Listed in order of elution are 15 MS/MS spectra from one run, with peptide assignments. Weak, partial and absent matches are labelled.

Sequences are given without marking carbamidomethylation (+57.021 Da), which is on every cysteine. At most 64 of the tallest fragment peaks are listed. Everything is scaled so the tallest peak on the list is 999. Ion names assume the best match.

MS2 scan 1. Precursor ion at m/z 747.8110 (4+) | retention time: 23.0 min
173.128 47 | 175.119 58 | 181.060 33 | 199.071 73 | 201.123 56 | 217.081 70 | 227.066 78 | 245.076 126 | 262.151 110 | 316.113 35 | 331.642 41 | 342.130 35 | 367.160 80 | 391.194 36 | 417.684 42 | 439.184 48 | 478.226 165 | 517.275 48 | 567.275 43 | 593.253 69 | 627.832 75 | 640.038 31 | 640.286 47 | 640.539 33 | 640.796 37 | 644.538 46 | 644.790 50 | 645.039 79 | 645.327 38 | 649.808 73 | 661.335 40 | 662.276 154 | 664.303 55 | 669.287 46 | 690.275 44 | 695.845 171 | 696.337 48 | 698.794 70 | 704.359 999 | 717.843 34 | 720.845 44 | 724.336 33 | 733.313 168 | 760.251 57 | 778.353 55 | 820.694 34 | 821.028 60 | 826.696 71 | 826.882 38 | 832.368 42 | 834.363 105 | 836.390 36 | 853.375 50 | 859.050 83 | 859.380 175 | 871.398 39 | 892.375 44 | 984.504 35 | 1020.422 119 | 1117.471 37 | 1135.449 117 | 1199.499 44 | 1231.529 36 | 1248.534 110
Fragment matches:
175.119 y1
262.151 y2
391.194 y3
478.226 y4
593.253 y5
760.251 y6
245.076 b2
316.113 b3
662.276 y6-H3PO4
331.642 y6-H3PO4++
733.313 y7-H3PO4
367.160 y7-H3PO4++
834.363 y8-H3PO4
417.684 y8-H3PO4++
1020.422 y10-H3PO4
1135.449 y11-H3PO4
1248.534 y12-H3PO4
724.336 y14-H3PO4++
832.368 y16-H3PO4++
227.066 b2-H2O
217.081 a2
342.130 internal-PED
439.184 internal-PPED
567.275 internal-PPEDK
Candidate sequences:
  EDAPPEDKESESEAKLDGETAS(ph)DSESR, probability 99%
PTMs: phosphorylation on S22; Formula: C115H183N32O59P; Calculated monoisotopic mass: 2987.2041 Da; Cleavages seen: 8 of 26; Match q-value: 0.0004; Neutral mass: 2987.215 Da

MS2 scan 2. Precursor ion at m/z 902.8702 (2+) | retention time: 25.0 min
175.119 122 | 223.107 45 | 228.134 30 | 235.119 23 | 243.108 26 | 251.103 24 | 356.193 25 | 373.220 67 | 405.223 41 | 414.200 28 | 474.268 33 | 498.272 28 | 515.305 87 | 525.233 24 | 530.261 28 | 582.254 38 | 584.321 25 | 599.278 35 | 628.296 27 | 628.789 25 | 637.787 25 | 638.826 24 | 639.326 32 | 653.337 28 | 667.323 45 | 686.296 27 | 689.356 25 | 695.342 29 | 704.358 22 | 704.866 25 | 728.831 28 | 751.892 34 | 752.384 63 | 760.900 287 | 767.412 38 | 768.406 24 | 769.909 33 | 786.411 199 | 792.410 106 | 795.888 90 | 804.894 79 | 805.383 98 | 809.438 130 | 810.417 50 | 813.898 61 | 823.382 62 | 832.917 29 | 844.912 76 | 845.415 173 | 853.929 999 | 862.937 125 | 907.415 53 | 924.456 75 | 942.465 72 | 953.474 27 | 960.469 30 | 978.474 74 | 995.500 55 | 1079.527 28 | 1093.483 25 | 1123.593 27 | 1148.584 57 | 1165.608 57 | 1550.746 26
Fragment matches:
175.119 y1
373.220 y3
474.268 y4
689.356 y6
786.411 y7
637.787 y11++
251.103 b2
356.193 y3-NH3
584.321 y5-H2O
768.406 y7-H2O
942.465 y9-H3PO4
1079.527 y10-H3PO4
728.831 y13-H3PO4++
530.261 b5-H3PO4
667.323 b6-H3PO4
223.107 a2
Candidate sequences:
  SYIS(ph)PHSS(ph)PSQTPTR, probability 75%
  SYIS(ph)PHS(ph)SPSQTPTR, probability 25%
Localization is not certain.
Neutral mass: 1803.726 Da

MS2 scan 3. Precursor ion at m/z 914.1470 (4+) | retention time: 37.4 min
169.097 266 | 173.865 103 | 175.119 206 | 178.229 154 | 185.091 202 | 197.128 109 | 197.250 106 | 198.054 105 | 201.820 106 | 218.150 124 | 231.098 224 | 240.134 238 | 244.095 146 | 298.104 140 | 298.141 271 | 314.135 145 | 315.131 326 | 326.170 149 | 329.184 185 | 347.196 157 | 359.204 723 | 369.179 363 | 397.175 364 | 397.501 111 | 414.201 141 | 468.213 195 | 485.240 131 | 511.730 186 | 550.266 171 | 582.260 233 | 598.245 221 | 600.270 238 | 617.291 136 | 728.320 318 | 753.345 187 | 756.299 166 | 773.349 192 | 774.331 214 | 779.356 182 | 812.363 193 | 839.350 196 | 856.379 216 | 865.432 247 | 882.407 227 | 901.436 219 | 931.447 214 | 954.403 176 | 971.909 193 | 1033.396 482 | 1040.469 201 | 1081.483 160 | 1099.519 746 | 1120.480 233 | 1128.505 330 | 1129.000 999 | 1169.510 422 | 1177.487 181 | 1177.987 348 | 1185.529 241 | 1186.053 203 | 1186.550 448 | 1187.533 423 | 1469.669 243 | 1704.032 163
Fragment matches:
218.150 y2
347.196 y3
971.909 y17++
1177.487 y21++
315.131 b3
414.201 b4
485.240 b5
600.270 b6
728.320 b7
856.379 b8
1187.533 b11
329.184 y3-H2O
931.447 y8-H3PO4
1099.519 y10-H3PO4
550.266 y10-H3PO4++
1186.550 y11-H3PO4
779.356 y14-H3PO4++
1128.505 y21-H3PO4++
298.104 b3-NH3
397.175 b4-NH3
468.213 b5-NH3
582.260 b6-H2O
839.350 b8-NH3
1040.469 b10-H2O
1169.510 b11-H2O
169.097 internal-PA
185.091 internal-SP
231.098 internal-TE
244.095 internal-DQ
298.141 internal-PAE
1177.987 y21++ 13C
Candidate sequences:
  QADVADQQTTELPAENGETENQSPAS(ph)EEEKEAK, probability 90%
PTMs: phosphorylation on S26; Formula: C144H230N41O68P; Calculated monoisotopic mass: 3652.5537 Da; Cleavages seen: 11 of 32; Neutral mass: 3652.559 Da

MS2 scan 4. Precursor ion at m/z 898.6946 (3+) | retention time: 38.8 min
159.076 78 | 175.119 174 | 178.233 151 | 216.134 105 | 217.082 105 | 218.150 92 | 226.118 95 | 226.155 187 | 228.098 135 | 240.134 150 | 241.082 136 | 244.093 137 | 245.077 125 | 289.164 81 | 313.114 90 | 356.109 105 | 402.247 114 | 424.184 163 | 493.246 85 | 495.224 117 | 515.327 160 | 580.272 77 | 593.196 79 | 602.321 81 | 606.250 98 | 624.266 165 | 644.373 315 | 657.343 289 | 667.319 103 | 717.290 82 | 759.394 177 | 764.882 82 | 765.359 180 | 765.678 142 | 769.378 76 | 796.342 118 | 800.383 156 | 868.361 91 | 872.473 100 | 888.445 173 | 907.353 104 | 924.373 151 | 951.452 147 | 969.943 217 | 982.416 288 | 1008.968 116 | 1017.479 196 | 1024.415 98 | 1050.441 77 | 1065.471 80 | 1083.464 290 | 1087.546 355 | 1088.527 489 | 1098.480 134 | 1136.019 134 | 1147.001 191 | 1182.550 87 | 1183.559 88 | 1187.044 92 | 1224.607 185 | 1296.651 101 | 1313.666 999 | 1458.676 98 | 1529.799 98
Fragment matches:
218.150 y2
493.246 y5
580.272 y6
667.319 y7
796.342 y8
982.416 y10
1083.464 y11
217.082 b2
313.114 b3-H2O
Candidate sequences:
  SENESLS(ph)PEESENVTGEESSGSMAK, probability 60%
  SENES(ph)LSPEESENVTGEESSGSMAK, probability 15%
  S(ph)ENESLSPEESENVTGEESSGSMAK, probability 5%
  SENESLSPEES(ph)ENVTGEESSGSMAK, probability 5%
Localization is not certain.
Neutral mass: 2693.062 Da

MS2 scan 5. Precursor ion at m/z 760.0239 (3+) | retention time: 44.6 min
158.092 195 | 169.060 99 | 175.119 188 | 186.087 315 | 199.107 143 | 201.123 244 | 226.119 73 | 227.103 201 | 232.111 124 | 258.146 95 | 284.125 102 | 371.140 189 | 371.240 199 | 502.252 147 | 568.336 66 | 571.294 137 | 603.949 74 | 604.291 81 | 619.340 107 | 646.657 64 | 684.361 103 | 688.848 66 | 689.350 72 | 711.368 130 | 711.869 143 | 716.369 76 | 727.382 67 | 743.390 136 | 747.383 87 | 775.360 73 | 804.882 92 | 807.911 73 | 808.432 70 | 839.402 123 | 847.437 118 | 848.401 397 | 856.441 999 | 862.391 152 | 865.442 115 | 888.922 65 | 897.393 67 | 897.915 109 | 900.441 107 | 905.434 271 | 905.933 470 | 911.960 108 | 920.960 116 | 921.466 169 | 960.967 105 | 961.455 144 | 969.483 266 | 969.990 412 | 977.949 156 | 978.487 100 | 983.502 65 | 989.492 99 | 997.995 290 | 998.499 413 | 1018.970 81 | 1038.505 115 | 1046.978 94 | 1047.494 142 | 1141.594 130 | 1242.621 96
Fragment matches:
175.119 y1
371.240 y3
905.434 y16++
1046.978 y19++
186.087 b2
747.383 y7-H3PO4
1141.594 y11-H3PO4
743.390 y14-H3PO4++
807.911 y15-H3PO4++
856.441 y16-H3PO4++
920.960 y17-H3PO4++
969.483 y18-H3PO4++
997.995 y19-H3PO4++
169.060 b2-NH3
862.391 b17-NH3++
158.092 a2
199.107 internal-PE-CO
226.119 internal-AGP
227.103 internal-PE
258.146 internal-LGS
284.125 internal-GPE
905.933 y16++ 13C
921.466 y17-H3PO4++ 13C
969.990 y18-H3PO4++ 13C
998.499 y19-H3PO4++ 13C
Candidate sequences:
  NAGPEPETSRPSPLGSYS(ph)PVR, probability 75%
  NAGPEPETSRPSPLGS(ph)YSPVR, probability 20%
  NAGPEPETSRPS(ph)PLGSYSPVR, probability 5%
Localization is not certain.
Neutral mass: 2277.050 Da

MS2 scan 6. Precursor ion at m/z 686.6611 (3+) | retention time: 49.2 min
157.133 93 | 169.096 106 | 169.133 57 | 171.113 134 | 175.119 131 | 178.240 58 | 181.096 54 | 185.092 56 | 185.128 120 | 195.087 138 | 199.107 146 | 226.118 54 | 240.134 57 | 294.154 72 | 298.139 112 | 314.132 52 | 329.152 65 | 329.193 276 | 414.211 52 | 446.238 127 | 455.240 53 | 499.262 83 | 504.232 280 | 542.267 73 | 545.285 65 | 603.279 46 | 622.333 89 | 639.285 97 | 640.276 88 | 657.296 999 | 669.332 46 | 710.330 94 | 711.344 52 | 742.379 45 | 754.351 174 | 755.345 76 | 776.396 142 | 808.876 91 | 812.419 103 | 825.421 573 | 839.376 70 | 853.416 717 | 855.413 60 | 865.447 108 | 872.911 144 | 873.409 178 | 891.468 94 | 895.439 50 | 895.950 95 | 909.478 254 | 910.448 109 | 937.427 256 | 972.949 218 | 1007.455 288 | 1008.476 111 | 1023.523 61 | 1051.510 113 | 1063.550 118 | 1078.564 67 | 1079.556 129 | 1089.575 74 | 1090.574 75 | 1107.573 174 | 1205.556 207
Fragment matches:
175.119 y1
329.193 y3
710.330 y6
1007.455 y9
504.232 y9++
1205.556 y11
603.279 y11++
414.211 b4
542.267 b5
657.296 b6
329.152 b6++
754.351 b7
853.416 b8
1051.510 b10
499.262 y5-H3PO4
812.419 y8-H3PO4
909.478 y9-H3PO4
455.240 y9-H3PO4++
1107.573 y11-H3PO4
639.285 b6-H2O
640.276 b6-NH3
825.421 a8
1023.523 a10
169.096 internal-PA
171.113 internal-PT-CO
181.096 internal-PT-H2O
199.107 internal-PT
298.139 internal-PAE
Candidate sequences:
  RAGEQDPVPTPAELTS(ph)PGR, probability 85%
  RAGEQDPVPTPAELT(ph)SPGR, probability 15%
Localization is not certain.
PTMs: phosphorylation on S16; Formula: C83H137N26O33P; Calculated monoisotopic mass: 2056.9579 Da; Cleavages seen: 9 of 18; Neutral mass: 2056.961 Da

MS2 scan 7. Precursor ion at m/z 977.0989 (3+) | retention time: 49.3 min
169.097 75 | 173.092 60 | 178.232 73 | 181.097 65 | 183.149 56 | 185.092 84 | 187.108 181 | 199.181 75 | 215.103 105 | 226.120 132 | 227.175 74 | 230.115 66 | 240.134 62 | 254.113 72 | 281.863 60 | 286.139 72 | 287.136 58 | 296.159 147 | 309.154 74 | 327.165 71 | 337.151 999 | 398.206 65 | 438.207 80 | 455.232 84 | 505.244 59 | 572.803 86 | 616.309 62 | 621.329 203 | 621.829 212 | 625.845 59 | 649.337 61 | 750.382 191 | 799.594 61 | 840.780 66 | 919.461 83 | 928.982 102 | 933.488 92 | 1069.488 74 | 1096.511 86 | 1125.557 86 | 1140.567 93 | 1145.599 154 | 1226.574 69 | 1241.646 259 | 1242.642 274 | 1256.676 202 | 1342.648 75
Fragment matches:
572.803 y10++
1241.646 y11
621.329 y11++
215.103 b2
286.139 b3
187.108 a2
621.829 y11++ 13C
1242.642 y11 13C
Candidate sequences:
  DVATS(ph)PIS(ph)PTENNTTPPDALTRNTEK, probability 20%
  DVATS(ph)PISPTENNTT(ph)PPDALTRNTEK, probability 10%
  DVATSPIS(ph)PTENNTT(ph)PPDALTRNTEK, probability 5%
Localization is not certain.
Neutral mass: 2928.275 Da

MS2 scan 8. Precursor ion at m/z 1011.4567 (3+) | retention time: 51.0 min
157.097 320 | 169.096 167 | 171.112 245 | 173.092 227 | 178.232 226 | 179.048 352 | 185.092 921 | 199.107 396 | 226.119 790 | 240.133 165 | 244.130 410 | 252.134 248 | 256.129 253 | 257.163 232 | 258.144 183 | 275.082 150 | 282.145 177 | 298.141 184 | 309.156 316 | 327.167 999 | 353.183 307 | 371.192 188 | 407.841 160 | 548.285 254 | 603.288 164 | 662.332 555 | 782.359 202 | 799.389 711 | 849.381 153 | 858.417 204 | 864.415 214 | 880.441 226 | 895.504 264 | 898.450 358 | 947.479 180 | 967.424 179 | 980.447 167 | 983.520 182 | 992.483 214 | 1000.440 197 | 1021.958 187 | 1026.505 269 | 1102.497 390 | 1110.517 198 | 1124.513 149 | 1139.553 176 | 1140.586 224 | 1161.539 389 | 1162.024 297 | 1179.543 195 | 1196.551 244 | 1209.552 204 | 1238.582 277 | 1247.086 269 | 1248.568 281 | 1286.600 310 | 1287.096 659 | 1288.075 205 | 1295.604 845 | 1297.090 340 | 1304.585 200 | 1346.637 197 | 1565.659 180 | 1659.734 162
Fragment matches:
548.285 y4
662.332 y5
799.389 y6
898.450 y7
1026.505 y8
244.130 b3
992.483 b10
257.163 y2-H2O
258.144 y2-NH3
782.359 y6-NH3
1110.517 y18-H3PO4++
1196.551 y20-H3PO4++
1247.086 y21-H3PO4++
1295.604 y22-H3PO4++
226.119 b3-H2O
327.167 b4-H2O
371.192 internal-ATTP
Candidate sequences:
  AATTPTATYNSDRDNS(ph)FLQVHNCIQK, probability 55%
  AATTPTATYNS(ph)DRDNSFLQVHNCIQK, probability 30%
Localization is not certain.
Neutral mass: 3031.348 Da

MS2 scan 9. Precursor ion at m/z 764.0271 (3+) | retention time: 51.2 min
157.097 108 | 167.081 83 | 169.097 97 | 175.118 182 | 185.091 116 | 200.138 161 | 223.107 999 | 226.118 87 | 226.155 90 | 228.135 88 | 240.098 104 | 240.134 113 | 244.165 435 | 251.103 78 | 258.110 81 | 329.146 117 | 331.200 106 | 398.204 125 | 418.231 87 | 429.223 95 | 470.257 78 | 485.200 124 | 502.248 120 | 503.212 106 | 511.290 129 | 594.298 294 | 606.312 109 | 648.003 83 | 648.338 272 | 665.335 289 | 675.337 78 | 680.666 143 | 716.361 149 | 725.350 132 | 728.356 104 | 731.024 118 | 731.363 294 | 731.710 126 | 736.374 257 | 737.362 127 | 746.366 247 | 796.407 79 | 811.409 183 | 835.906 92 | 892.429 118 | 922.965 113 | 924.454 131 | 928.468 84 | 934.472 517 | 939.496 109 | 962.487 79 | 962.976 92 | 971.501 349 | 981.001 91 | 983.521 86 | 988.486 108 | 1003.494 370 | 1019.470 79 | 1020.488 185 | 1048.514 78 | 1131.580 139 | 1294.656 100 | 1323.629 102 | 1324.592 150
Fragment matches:
175.118 y1
594.298 y5
665.335 y6
736.374 y7
934.472 y9
1020.488 y18++
251.103 b2
1003.494 y10-H3PO4
502.248 y10-H3PO4++
1131.580 y11-H3PO4
1294.656 y12-H3PO4
716.361 y13-H3PO4++
922.965 y17-H3PO4++
971.501 y18-H3PO4++
223.107 a2
731.363 prec-H3PO4+++
157.097 internal-PS-CO
167.081 internal-PS-H2O
185.091 internal-PS
200.138 internal-NI-CO
228.135 internal-NI
398.204 internal-PSVN
429.223 internal-HYK
511.290 internal-PSVNI
Candidate sequences:
  SYPSVNIHYKS(ph)PTAAGFSQR, probability 99%
PTMs: phosphorylation on S11; Formula: C99H149N28O33P; Calculated monoisotopic mass: 2289.0579 Da; Cleavages seen: 6 of 19; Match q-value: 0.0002; Neutral mass: 2289.059 Da

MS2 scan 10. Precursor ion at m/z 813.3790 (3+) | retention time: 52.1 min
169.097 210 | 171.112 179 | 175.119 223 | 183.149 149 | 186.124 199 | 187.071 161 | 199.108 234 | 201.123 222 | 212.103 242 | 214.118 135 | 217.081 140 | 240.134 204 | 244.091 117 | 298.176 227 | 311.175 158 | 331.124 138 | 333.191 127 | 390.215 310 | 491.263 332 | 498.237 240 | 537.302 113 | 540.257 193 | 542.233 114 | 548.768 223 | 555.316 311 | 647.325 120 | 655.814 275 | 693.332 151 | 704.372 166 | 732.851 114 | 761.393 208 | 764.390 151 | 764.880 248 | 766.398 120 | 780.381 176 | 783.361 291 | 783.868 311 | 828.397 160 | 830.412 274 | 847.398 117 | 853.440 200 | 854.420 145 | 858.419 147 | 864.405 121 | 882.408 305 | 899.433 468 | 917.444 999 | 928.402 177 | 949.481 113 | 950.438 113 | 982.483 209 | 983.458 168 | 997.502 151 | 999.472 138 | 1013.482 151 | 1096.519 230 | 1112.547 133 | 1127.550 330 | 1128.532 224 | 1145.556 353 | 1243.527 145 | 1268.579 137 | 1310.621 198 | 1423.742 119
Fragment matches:
333.191 y2
390.215 y3
491.263 y4
704.372 y7
761.393 y8
928.402 y9
1243.527 y12
199.108 b2
298.176 b3
555.316 b5
853.440 b8
982.483 b9
1096.519 b10
548.768 b10++
1310.621 b12
655.814 b12++
830.412 y9-H3PO4
917.444 y10-H3PO4
1145.556 y12-H3PO4
537.302 b5-H2O
540.257 b10-NH3++
847.398 b17-H3PO4++
171.112 a2
186.124 internal-NV-CO
201.123 internal-IS
212.103 internal-PN
214.118 internal-NV
217.081 internal-SE
244.091 internal-EN
331.124 internal-NSE
Candidate sequences:
  TPVKEPNSENVDISS(ph)GGGVTGWK, probability 95%
PTMs: phosphorylation on S15; Formula: C101H161N28O40P; Calculated monoisotopic mass: 2437.1162 Da; Cleavages seen: 14 of 22; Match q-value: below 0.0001; Neutral mass: 2437.115 Da

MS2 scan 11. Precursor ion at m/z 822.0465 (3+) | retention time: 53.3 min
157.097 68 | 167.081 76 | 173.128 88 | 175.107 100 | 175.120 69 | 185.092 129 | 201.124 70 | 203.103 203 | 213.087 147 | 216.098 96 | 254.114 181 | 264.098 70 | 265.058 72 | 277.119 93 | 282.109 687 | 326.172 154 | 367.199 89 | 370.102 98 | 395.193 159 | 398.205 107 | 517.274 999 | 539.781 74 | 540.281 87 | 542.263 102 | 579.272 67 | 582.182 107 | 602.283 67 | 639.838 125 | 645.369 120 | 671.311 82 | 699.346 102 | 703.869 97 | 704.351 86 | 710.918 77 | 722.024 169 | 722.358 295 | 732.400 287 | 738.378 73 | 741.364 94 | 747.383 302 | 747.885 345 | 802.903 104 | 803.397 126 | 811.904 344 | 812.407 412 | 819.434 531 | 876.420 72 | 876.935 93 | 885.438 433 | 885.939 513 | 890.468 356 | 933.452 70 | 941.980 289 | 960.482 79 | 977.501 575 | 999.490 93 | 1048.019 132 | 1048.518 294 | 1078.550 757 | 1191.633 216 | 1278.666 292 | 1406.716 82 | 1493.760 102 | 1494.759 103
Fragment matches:
175.120 y1
517.274 y5
645.369 y6
732.400 y7
819.434 y8
890.468 y9
977.501 y10
1078.550 y11
539.781 y11++
1191.633 y12
1278.666 y13
639.838 y13++
1406.716 y14
703.869 y14++
1493.760 y15
747.383 y15++
811.904 y16++
885.438 y17++
941.980 y18++
999.490 y19++
1048.019 y20++
203.103 b2
370.102 b3
582.182 b5
960.482 y10-NH3
738.378 y15-H2O++
802.903 y16-H2O++
803.397 y16-NH3++
185.092 b2-H2O
175.107 a2
173.128 internal-SL-CO
201.124 internal-SL
213.087 internal-PD
216.098 internal-SQ
265.058 internal-S(ph)P
277.119 internal-FE
326.172 internal-PDL
602.283 internal-PDLFE
540.281 y11++ 13C
747.885 y15++ 13C
812.407 y16++ 13C
885.939 y17++ 13C
1048.518 y20++ 13C
1494.759 y15 13C
Candidate sequences:
  TTS(ph)PDLFESQSLTSASSKPSSAR, probability 70%
  TT(ph)SPDLFESQSLTSASSKPSSAR, probability 15%
  T(ph)TSPDLFESQSLTSASSKPSSAR, probability 10%
Localization is not certain.
Neutral mass: 2463.118 Da

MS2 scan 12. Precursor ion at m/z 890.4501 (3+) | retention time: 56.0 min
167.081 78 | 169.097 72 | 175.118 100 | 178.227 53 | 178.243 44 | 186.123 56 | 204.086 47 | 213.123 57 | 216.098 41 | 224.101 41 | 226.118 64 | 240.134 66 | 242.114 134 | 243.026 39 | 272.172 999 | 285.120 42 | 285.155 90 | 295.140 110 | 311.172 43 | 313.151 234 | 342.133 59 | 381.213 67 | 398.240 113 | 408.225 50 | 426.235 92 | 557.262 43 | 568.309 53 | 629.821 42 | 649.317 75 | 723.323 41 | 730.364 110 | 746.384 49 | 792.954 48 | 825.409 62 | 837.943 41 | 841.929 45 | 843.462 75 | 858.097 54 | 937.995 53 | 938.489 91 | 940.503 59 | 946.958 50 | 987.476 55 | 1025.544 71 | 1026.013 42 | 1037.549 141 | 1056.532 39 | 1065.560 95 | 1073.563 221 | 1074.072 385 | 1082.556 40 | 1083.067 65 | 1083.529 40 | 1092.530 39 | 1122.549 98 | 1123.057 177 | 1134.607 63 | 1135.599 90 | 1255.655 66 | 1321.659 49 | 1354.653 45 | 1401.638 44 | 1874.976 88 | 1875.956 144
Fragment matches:
175.118 y1
272.172 y2
843.462 y7
1255.655 y11
825.409 y14++
1122.549 y20++
242.114 b3
313.151 b4
426.235 b5
940.503 y8-H2O
224.101 b3-H2O
295.140 b4-H2O
408.225 b5-H2O
1073.563 b12-H2O
285.155 a4
398.240 a5
226.118 internal-GPA
1123.057 y20++ 13C
Candidate sequences:
  SGPALPPEGTLARS(ph)PSIDSIQKDPR, probability 85%
  SGPALPPEGTLARSPS(ph)IDSIQKDPR, probability 5%
Localization is not certain.
PTMs: phosphorylation on S14; Formula: C111H186N33O41P; Calculated monoisotopic mass: 2668.3222 Da; Cleavages seen: 8 of 24; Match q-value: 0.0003; Neutral mass: 2668.328 Da

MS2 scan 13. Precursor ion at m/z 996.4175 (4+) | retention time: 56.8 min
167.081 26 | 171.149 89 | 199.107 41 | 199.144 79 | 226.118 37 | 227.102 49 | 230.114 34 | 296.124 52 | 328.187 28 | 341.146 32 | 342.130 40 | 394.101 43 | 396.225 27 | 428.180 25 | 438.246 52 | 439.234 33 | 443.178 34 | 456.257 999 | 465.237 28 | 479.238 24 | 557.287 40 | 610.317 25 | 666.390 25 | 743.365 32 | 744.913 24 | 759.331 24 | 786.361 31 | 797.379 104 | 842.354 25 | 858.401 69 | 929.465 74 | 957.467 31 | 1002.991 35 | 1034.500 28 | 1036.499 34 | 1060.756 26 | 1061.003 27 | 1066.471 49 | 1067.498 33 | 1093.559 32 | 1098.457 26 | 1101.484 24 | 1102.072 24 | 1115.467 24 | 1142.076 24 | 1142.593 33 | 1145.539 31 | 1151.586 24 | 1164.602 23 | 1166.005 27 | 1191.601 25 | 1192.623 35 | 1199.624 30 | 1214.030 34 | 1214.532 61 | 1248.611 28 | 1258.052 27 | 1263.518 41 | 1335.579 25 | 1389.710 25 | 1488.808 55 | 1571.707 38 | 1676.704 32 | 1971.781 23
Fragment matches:
456.257 y4
797.379 y7
1115.467 y19++
199.144 b2
328.187 b3
557.287 b5
743.365 b6
858.401 b7
957.467 b8
438.246 y4-H2O
439.234 y4-NH3
1034.500 y10-H3PO4
1066.471 y19-H3PO4++
1263.518 y22-NH3++
171.149 a2
199.107 internal-PE-CO
227.102 internal-PE
230.114 internal-TQ
342.130 internal-PED
394.101 internal-S(ph)PE
443.178 internal-ESPE
Candidate sequences:
  VVETQWDVSSAAS(ph)PESPEECARPEEPAS(ph)PEDPPSR, probability 35%
  VVETQWDVSSAASPES(ph)PEECARPEEPAS(ph)PEDPPSR, probability 30%
  VVETQWDVS(ph)SAASPESPEECARPEEPAS(ph)PEDPPSR, probability 10%
  VVETQWDVSS(ph)AASPESPEECARPEEPAS(ph)PEDPPSR, probability 10%
Localization is not certain.
Neutral mass: 3981.641 Da

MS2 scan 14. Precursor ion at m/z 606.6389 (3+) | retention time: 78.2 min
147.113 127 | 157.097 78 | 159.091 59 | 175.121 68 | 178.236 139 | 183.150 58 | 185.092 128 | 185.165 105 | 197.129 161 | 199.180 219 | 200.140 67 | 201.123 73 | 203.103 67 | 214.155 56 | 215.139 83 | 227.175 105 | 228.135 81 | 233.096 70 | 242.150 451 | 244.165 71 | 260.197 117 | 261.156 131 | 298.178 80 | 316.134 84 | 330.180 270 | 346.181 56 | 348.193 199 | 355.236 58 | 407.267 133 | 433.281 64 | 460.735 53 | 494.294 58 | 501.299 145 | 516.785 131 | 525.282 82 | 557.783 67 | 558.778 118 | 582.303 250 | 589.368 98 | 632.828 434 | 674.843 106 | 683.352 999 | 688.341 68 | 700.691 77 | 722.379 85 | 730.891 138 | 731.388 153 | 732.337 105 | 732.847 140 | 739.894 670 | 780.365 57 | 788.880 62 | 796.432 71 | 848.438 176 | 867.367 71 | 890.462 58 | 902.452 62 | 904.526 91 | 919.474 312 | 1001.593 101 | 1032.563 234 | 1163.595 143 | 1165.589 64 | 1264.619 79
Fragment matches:
147.113 y1
261.156 y3
732.337 y13++
788.880 y14++
242.150 b3
355.236 b4
330.180 y4-H3PO4
848.438 y8-H3PO4
919.474 y9-H3PO4
1032.563 y10-H3PO4
516.785 y10-H3PO4++
1163.595 y11-H3PO4
582.303 y11-H3PO4++
632.828 y12-H3PO4++
683.352 y13-H3PO4++
739.894 y14-H3PO4++
780.365 y14-NH3++
796.432 y15-H3PO4++
214.155 a3
185.092 internal-TT-H2O
197.129 internal-LT-H2O
199.180 internal-IL-CO
203.103 internal-TT
215.139 internal-LT
227.175 internal-IL
233.096 internal-TM
346.181 internal-TML
Candidate sequences:
  GAILTTMLATRNFS(ph)GGK, probability 55%
  GAILTTMLAT(ph)RNFSGGK, probability 40%
Localization is not certain.
Neutral mass: 1816.895 Da

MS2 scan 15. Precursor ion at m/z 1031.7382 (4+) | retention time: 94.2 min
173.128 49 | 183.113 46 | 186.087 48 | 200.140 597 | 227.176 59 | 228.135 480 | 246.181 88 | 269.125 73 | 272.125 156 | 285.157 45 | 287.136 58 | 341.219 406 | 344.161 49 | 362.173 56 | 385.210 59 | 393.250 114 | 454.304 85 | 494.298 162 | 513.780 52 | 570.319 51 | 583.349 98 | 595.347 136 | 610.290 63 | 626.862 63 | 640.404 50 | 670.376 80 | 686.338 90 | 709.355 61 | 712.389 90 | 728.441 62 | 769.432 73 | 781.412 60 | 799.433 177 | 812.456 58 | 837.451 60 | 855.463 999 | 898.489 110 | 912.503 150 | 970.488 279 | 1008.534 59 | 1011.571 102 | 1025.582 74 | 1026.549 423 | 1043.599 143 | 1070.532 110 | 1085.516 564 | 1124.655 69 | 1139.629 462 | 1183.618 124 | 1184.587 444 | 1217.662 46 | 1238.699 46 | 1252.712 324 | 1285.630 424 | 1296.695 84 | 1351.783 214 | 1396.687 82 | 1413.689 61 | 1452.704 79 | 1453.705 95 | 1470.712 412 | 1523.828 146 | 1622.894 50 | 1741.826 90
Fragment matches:
728.441 y8
1043.599 y11
1217.662 y13
781.412 y23+++
513.780 y11-NH3++
Candidate sequences:
  S(ph)SQGSSMEIDPQATEPGQLRPDDSLTVSSPFAAAIAGAVR, probability 30%
  SSQGS(ph)SMEIDPQATEPGQLRPDDSLTVSSPFAAAIAGAVR, probability 10%
  SS(ph)QGSSMEIDPQATEPGQLRPDDSLTVSSPFAAAIAGAVR, probability 10%
  SSQGSS(ph)MEIDPQATEPGQLRPDDSLTVSSPFAAAIAGAVR, probability 5%
Localization is not certain.
Neutral mass: 4122.924 Da
Likely also present: NIILEEGKEILVGDVGQTVDDPYTTFVK (3+, m/z 1031.54): b2 228.135, y2 246.181, b3 341.219, y3 393.250, b4 454.304, y4 494.298, b5 583.349, y5 595.347, b6 712.389, y7 855.463, y8 970.488, b9 1026.549, y9 1085.516, b10 1139.629, y10 1184.587, b11 1252.712, y11 1285.630, b12 1351.783, y12 1413.689, y13 1470.712, b14 1523.828, b15 1622.894, y16 1741.826

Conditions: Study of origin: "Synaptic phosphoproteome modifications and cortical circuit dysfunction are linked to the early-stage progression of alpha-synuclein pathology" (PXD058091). Sample: Mus musculus. Sample conditions: strain: C57; material: sensorimotor cortex homogenate; treatment: alpha-synuclein preformed fibrils; time: 3 months post-injection; extract: phosphopeptide enrichment (PolyMAC). Digestion enzyme: trypsin. Tandem mass spectra were obtained on Orbitrap Fusion Lumos by means of HCD fragmentation.